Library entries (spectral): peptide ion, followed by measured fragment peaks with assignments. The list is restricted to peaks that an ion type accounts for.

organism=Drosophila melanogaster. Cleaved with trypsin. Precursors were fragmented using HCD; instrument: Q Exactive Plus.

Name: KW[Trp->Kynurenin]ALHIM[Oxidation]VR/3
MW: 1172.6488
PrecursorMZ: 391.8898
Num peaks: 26
84.081 100 immonium K-NH3
86.097 93 immonium L/I
101.108 3 a1
110.072 24 immonium H
175.119 13 y1
267.657 5 y4++
274.187 3 y2
304.188 7 y5-CH4SO++
312.168 5 b5-NH3++
320.682 4 b5++
322.187 3 int. ALH
336.187 17 y5++
357.225 10 y3-CH4SO
370.557 11 precursor-CH4SO+++
386.215 31 precursor-NH3+++
421.223 11 y3
428.247 14 y7++
470.309 13 y4-CH4SO
491.286 6 y8-CH4SO++
514.771 18 y8-NH3++
523.285 14 y8++
534.307 16 y4
607.368 5 y5-CH4SO
671.365 7 y5
791.486 3 y7-CH4SO
855.487 5 y7
Estimated probability: 90%

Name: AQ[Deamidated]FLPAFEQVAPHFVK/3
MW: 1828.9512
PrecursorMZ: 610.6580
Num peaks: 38
129.102 15 y1-H2O
130.086 6 y1-NH3
141.102 19 int. PA-CO
147.113 10 y1
169.097 39 int. PA
173.092 71 a2
201.087 100 b2
233.165 28 int. FL-CO
235.119 8 int. PH
246.181 12 y2
249.123 6 int. Q[Deamidated]F-CO
261.160 9 int. FL
277.118 19 int. Q[Deamidated]F
316.166 17 int. PAF
348.155 70 b3
393.250 14 y3
433.246 7 a4
445.208 17 int. PAFE
453.225 4 int. APHF
461.240 7 b4
481.258 5 int. PHFV
530.306 7 y4
573.265 19 int. PAFEQ
601.323 7 y10++
627.361 52 y5
636.842 7 y11++
672.337 16 int. PAFEQV
676.856 6 y12-NH3++
685.367 91 y12++
698.399 38 y6
741.910 12 y13++
797.467 26 y7
908.502 10 y8-NH3
925.526 18 y8
1054.569 16 y9
1201.638 22 y10
1272.677 7 y11
1369.723 18 y12
Estimated probability: 98%